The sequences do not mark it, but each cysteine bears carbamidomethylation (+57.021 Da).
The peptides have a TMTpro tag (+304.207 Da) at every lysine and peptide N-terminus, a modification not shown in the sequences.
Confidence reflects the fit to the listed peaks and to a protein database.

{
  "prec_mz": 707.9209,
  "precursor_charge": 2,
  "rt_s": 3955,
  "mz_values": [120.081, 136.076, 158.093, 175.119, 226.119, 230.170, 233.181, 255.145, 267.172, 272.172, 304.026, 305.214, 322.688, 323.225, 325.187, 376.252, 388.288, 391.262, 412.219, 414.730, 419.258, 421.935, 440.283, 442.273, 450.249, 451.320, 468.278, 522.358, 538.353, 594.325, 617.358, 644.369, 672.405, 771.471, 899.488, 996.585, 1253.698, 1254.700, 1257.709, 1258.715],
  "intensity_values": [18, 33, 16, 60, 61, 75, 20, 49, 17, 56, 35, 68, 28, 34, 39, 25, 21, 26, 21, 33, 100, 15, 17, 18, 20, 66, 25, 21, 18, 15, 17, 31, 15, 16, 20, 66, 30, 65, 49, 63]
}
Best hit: NPQVSSLLPR, 99%
Precursor error: +0.6 ppm
Cleavages seen: 5 of 9
Ion assignments: 158.09: y1-17, 175.12: y1, 255.15: y2-17, 272.17: y2, 305.21: whole tag, 325.19: internal-PQV, 391.26: a1, 412.22: internal-PQVS, 419.26: b1, 644.37: b3, 672.41: y6, 771.47: y7, 899.49: b6-18, 996.59: y9

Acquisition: Species: Rattus norvegicus. Recorded for this sample: strain: Wistar (RjHan:WI), male; material: liver; fraction: 1. Proteins were proteolysed with trypsin. The instrument in this experiment was Q Exactive HF; ions were fragmented by HCD.